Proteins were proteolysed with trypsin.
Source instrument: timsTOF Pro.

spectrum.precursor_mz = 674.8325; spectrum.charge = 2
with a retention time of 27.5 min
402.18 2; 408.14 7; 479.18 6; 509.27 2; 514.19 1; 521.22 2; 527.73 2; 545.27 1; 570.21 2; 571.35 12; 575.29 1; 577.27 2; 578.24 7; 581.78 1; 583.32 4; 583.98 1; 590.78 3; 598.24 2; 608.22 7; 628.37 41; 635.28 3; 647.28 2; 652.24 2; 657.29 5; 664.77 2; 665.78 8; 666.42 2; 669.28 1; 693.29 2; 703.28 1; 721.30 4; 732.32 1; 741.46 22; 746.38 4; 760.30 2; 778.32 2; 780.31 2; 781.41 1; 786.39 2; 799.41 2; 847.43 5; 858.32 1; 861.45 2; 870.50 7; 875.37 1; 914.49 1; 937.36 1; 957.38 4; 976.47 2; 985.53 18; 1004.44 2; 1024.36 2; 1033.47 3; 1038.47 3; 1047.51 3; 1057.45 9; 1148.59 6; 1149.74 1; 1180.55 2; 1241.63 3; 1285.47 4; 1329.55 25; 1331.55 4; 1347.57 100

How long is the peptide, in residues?
Length: 12 residues.

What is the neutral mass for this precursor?
A neutral mass of 1347.650 Da follows from (m/z − 1.00728) × 2.

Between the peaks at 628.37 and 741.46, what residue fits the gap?
They sit 113.09 apart, and that matches leucine or isoleucine (L/I) (residue mass 113.08).

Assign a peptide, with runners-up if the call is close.
#1 AEYDEIGPSIVR	near certain

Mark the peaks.
* 408.14 = int. EYD
* 479.18 = b4
* 521.22 = int. YDEI
* 571.35 = y5
* 608.22 = b5
* 628.37 = y6
* 703.28 = b6-H2O
* 721.30 = b6
* 741.46 = y7
* 760.30 = b7-H2O
* 778.32 = b7
* 870.50 = y8
* 875.37 = b8
* 985.53 = y9
* 1148.59 = y10

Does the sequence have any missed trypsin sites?
It has none.